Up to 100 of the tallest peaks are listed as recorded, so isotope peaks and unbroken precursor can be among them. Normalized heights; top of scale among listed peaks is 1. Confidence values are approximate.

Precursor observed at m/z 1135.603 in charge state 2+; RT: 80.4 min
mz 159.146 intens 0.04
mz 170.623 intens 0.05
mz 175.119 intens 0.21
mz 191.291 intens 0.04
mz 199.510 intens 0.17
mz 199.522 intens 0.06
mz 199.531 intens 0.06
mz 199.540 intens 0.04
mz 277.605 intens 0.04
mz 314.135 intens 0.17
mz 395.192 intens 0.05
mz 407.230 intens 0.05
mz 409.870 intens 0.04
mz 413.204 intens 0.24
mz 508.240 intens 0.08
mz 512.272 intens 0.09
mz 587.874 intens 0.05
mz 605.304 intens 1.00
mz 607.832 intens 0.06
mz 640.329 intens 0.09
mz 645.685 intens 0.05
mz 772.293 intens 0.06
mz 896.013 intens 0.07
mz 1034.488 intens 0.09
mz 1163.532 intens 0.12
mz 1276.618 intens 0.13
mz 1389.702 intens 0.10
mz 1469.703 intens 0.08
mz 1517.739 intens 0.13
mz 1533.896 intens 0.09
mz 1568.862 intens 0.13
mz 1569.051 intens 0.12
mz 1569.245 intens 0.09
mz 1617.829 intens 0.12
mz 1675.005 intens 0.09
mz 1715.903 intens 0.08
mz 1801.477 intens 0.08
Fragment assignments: y1+ (175.12), y5+ (605.30), y9+ (1034.49), y10+ (1163.53), y11+ (1276.62), y12+ (1389.70), y15+ (1715.90), int. PSE (314.14), int. PSEV (413.20), int. PSEVV (512.27), int. PSEVVQ (640.33)
Proposed peptides:
- KLPSEVVQLLESNIDPFADR, fairly confident
Modified residues: none
Monoisotopic mass: 2269.1954 Da
Share of listed intensity explained: 55%
Bond coverage: 7 of 19
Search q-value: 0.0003
Residues whose order the peaks leave open: K1-E5, V6-Q8, S12-D15, P16-D19

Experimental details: The sample comes from Schistosoma mansoni. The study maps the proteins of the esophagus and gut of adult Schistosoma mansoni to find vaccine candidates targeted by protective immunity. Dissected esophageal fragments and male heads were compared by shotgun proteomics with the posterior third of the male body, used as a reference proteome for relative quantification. The sample: material: esophageal fragment; time: adult, 45 days after mouse infection. Proteins were proteolysed with trypsin.